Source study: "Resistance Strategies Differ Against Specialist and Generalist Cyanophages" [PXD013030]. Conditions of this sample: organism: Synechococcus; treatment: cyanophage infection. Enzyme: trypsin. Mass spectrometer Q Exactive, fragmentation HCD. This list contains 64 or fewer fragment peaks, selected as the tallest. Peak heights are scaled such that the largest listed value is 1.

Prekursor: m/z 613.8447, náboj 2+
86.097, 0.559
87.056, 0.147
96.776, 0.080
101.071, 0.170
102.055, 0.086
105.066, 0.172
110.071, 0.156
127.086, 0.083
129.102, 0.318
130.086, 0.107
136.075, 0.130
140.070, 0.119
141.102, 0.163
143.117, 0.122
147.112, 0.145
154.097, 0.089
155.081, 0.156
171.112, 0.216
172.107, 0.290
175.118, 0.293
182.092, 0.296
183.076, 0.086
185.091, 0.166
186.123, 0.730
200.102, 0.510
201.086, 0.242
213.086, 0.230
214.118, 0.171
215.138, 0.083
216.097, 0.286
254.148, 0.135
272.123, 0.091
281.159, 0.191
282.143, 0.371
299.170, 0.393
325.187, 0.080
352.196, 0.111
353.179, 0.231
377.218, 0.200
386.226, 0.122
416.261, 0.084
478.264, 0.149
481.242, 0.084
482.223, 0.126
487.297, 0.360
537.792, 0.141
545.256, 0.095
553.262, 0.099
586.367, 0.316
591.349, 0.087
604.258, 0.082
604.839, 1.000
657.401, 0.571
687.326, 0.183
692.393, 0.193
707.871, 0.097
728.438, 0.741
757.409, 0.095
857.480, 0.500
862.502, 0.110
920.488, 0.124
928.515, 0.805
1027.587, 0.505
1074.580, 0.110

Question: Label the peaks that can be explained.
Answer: 175.118 (y1), 416.261 (y3), 487.297 (y4), 586.367 (y5), 657.401 (y6), 728.438 (y7), 857.480 (y8), 928.515 (y9), 1027.587 (y10), 200.102 (b2), 299.170 (b3), 182.092 (b2-18), 183.076 (b2-17), 281.159 (b3-18), 282.143 (b3-17), 352.196 (b4-18), 353.179 (b4-17), 481.242 (b5-18), 482.223 (b5-17), 553.262 (b6-17), 101.071 (a1), 172.107 (a2), 604.839 (precursor-18^2+), 143.117 (AV-28 internal), 171.112 (AV internal), 201.086 (AE internal), 272.123 (AEA internal), 86.097 (imm. L/I), 102.055 (imm. E)

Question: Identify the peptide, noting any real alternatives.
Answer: QAVAEAAVAQIR, 99%

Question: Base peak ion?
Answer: The peak at m/z 604.839 belongs to precursor-18^2+, i.e. the whole peptide after loss of water.